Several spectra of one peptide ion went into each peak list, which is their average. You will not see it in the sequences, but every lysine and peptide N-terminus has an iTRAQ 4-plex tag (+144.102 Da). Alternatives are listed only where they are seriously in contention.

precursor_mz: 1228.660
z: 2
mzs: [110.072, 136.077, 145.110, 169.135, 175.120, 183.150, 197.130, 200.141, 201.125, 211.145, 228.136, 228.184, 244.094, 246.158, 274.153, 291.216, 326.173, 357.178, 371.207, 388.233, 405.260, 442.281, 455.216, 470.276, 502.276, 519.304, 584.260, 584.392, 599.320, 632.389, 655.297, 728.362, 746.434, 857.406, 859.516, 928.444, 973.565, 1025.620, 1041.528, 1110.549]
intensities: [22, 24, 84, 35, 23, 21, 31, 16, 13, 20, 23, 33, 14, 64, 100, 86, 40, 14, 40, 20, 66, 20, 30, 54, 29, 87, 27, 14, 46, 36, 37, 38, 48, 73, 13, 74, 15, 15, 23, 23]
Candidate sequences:
* EPVEEEAISIIENININNK 0.99
Formula: C101[13C]6H178N26[15N]2O37; Calculated mass: 2455.3050 Da; Bond coverage: 15 of 18; Residues the ladder does not order: S9-E12
Fragment matches:
145.110 → tag ion
169.135 → int. PV-28
197.130 → int. PV
200.141 → int. NI-28
201.125 → int. IS
228.136 → int. NI
244.094 → int. EN
246.158 → a1
274.153 → b1
291.216 → y1
326.173 → int. PVE
357.178 → int. IEN
371.207 → b2
388.233 → y2-17
405.260 → y2
442.281 → a3
455.216 → int. PVEE
470.276 → b3
502.276 → y3-17
519.304 → y3
584.260 → int. PVEEE
599.320 → b4
632.389 → y4
655.297 → int. PVEEEA
728.362 → b5
746.434 → y5
857.406 → b6
859.516 → y6
928.444 → b7
973.565 → y7
1041.528 → b8
1110.549 → b9-18

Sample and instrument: The origin of the sample is Plasmodium falciparum. Fragmentation method: HCD.